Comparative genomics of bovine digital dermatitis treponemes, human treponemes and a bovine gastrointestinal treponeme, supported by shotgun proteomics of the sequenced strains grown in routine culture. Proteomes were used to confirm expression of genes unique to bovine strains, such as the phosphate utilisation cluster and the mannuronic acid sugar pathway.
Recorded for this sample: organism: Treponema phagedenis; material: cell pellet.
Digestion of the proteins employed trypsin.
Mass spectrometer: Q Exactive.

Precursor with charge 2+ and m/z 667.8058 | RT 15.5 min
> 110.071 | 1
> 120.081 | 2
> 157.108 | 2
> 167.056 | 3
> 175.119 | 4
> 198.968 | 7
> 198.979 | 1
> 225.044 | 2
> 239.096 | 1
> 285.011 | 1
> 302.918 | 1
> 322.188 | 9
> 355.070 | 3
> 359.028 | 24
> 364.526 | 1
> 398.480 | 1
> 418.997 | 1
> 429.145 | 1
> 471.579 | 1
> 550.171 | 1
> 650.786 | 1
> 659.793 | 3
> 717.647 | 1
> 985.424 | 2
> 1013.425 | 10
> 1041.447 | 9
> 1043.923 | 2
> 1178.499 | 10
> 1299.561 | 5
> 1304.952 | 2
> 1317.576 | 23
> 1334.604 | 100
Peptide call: RHGATSC[+57.0215]NEFR [fairly confident]
PTMs: carbamidomethylation on C7 | Chemical formula: C53H83N21O18S | Precursor error: +1.9 ppm | Backbone bonds with an ion: 4 of 10 | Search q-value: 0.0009 | Order taken from the database: G3-E9
Interpreted peaks: 110.07 -> immonium H, 120.08 -> immonium F, 157.11 -> y1-H2O, 175.12 -> y1, 322.19 -> y2, 985.42 -> a9, 1013.43 -> b9, 1041.45 -> y9, 1178.50 -> y10, 1334.60 -> p